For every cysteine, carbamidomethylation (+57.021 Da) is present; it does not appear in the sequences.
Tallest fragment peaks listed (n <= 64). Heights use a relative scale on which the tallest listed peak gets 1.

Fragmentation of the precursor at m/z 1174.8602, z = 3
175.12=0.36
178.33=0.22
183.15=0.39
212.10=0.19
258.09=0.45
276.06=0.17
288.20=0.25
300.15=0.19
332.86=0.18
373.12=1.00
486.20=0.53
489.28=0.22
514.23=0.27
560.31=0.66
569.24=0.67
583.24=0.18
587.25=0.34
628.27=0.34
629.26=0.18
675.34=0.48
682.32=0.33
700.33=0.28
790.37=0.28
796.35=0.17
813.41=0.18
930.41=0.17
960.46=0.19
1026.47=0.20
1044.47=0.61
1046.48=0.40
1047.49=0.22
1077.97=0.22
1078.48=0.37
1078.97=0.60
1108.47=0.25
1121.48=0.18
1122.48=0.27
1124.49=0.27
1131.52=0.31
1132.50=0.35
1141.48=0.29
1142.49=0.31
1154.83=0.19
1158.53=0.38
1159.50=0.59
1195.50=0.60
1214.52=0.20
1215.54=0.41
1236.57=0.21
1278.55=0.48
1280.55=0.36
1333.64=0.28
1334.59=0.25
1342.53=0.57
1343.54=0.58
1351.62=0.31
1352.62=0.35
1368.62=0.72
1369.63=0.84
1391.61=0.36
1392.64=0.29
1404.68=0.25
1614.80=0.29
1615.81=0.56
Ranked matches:
- NPNSSGASVETNPIPCDLTLIM(ox)SGNM(ox)DDASNLR [very likely, 90%]
Formula: C141H232N42O57S3
Calculated mass: 3521.5709 Da
Mass error: -3.4 ppm
Matched intensity: 51%
Backbone bonds with an ion: 13 of 32
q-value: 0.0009
Labelled peaks: 175.12 is y(1), 288.20 is y(2), 489.28 is y(4), 560.31 is y(5), 675.34 is y(6), 790.37 is y(7), 1108.47 is y(10), 1195.50 is y(11), 1342.53 is y(12), 1077.97 is y(19)++, 212.10 is b(2), 628.27 is b(7), 1044.47 is b(11), 1368.62 is b(14), 1391.61 is y(13)-CH4SO, 796.35 is b(9)-H2O, 1026.47 is b(11)-H2O, 1141.48 is b(12)-NH3, 1351.62 is b(14)-NH3, 373.12 is internal-PCD, 486.20 is internal-IPCD, 514.23 is internal-PNSSGA, 587.25 is internal-PCDLT, 700.33 is internal-PCDLTL, 1142.49 is b(12)-NH3 iso1, 1343.54 is y(12) iso1, 1352.62 is b(14)-NH3 iso1, 1369.63 is b(14) iso1

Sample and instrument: Sample origin: Methanococcus maripaludis. Conditions of this sample: material: Strep-Tactin affinity-purified protein complexes. Enzymatic digestion was performed using trypsin. Acquisition instrument: Orbitrap Fusion Lumos.